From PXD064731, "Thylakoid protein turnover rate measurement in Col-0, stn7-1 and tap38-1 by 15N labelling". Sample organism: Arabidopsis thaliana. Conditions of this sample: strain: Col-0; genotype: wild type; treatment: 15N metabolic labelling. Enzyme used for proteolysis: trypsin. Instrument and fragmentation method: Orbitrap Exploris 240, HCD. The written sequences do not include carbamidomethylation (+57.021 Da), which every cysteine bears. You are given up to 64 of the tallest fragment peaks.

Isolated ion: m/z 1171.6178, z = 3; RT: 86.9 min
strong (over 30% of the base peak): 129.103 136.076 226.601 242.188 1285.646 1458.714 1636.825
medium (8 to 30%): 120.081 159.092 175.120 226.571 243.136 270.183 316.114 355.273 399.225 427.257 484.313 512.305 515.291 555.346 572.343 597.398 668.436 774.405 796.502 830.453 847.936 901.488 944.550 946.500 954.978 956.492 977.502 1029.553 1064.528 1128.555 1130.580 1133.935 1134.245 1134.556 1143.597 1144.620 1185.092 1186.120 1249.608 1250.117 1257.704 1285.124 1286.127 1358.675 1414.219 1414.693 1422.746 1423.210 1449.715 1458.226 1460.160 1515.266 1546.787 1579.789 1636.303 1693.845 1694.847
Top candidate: LKLELAQ(deam)FAELEAFSQFSSDLDKATQNQLAR (confidence 50%); LKLELAQFAELEAFSQFSSDLDKATQNQLAR selected as M+1 (confidence 35%)
Either deamidation, or the instrument picked a heavier isotope.
Organism: Arabidopsis thaliana; Neutral mass: 3511.832 Da
Fragment annotation (best match):
y(26)^2	1458.714
b(2)	242.188
y(22)^2 13C	1250.117
y(24)^2	1358.675
Imm-F	120.081
y(8)	901.488
b(6)	668.436
y(1)	175.120
b(3)	355.273
b(5)	597.398
y(25)^2	1423.210
b(20)^2	1128.555
b(4)	484.313
y(23)^2	1285.124
y(29)^2	1636.303
b(10)	1144.620
int(LE)	243.136
b(21)^2	1185.092
y(27)^2	1515.266
y(7)	830.453
y(28)^2	1579.789
y(15) 13C	1694.847
y(25)-NH3^2	1414.693
y(17)^2	954.978
y(14)	1546.787
b(11)	1257.704
y(15)	1693.845
b(8)	944.550
y(22)^2	1249.608
int(LELA)	427.257
y(9)^2	515.291
y(26)-H2O^2	1449.715